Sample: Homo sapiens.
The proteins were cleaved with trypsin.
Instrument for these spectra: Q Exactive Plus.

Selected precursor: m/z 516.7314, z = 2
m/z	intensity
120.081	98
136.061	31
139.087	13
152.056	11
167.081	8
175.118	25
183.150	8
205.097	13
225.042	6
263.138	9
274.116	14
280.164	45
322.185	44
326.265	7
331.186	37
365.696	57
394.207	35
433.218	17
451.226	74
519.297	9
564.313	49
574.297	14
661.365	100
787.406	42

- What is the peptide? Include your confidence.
  - FGS(+79.97)PLEFR (confidence 0.99)

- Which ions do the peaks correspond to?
  175.118 -> y1, 322.185 -> y2, 451.226 -> y3, 564.313 -> y4, 661.365 -> y5, 331.186 -> y5^2+, 205.097 -> b2, 433.218 -> y3-H2O, 365.696 -> y6-H3PO4^2+, 787.406 -> y7-H3PO4, 394.207 -> y7-H3PO4^2+, 274.116 -> b3-H3PO4, 120.081 -> immonium F

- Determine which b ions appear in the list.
  b2.